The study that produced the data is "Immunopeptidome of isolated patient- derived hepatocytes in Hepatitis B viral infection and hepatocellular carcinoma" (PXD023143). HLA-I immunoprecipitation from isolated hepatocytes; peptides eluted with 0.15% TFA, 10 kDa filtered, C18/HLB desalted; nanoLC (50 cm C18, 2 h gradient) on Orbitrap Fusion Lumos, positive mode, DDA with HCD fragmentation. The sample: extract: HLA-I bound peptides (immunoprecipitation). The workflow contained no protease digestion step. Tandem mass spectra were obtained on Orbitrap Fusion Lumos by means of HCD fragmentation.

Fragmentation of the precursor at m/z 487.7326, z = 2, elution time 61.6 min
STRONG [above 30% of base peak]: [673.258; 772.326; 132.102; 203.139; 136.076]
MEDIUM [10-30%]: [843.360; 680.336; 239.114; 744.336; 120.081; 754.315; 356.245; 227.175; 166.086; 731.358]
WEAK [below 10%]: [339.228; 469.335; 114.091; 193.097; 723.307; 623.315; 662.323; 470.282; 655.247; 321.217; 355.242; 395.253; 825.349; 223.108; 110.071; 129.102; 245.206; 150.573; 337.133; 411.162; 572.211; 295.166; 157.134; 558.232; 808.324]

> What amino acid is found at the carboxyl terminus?
Leucine or isoleucine, written L/I.

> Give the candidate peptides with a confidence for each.
THGDFDVAL 99%

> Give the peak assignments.
b6+ 673.258, b7+ 772.326, y1+ 132.102, y2+ 203.139, b8+ 843.360, b2+ 239.114, a7+ 744.336, immonium F 120.081, b7-H2O+ 754.315, y1-H2O+ 114.091, b6-H2O+ 655.247, b8-H2O+ 825.349, immonium H 110.071, b6++ 337.133, b4+ 411.162, b5+ 558.232

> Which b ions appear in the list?
b2, b4, b5, b6, b7 and b8.

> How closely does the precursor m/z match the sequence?
Calculated m/z: 487.7325; error: +0.1 ppm.